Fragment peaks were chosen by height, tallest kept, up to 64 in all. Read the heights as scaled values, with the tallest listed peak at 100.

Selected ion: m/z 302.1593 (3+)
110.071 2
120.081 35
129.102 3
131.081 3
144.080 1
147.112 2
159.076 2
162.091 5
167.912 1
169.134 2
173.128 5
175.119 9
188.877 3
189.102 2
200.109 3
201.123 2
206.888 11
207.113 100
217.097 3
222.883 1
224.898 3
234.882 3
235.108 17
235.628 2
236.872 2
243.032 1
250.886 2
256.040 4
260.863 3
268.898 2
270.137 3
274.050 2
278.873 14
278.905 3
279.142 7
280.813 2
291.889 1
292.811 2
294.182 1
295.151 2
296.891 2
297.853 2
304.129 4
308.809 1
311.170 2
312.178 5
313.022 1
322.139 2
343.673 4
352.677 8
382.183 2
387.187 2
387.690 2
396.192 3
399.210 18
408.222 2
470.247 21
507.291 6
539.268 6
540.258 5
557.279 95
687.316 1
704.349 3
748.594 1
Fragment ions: [(110.071, "immonium H"), (120.081, "immonium F"), (131.081, "internal SA-CO"), (159.076, "internal SA"), (173.128, "a2"), (175.119, "y1"), (200.109, "y3++"), (201.123, "b2"), (207.113, "internal SF-CO"), (217.097, "internal SF-H2O"), (235.108, "internal SF"), (235.628, "y4++"), (270.137, "y5-H2O++"), (279.142, "y5++"), (295.151, "y2-NH3"), (304.129, "internal SFS-H2O"), (312.178, "y2"), (322.139, "internal SFS"), (343.673, "y6-H2O++"), (352.677, "y6++"), (382.183, "y3-NH3"), (387.187, "y7-H2O++"), (396.192, "y7++"), (399.210, "y3"), (470.247, "y4"), (539.268, "y5-H2O"), (540.258, "y5-NH3"), (557.279, "y5"), (687.316, "y6-NH3"), (704.349, "y6")]
Candidate sequences:
1. ISFSASHR - 99%
Modified residues: none | Chemical formula: C39H61N13O12 | Calculated mass: 903.4563 Da | Explained intensity: 80% | Bonds covered: 7 of 7 | Protein: 6-pyruvoyl tetrahydrobiopterin synthase (PTS, Q03393) | Residues: 18-25 | Order not fixed by the main ion series: none

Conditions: Derived from Homo sapiens. The peptides come from proteins digested with trypsin. Fragmented by HCD.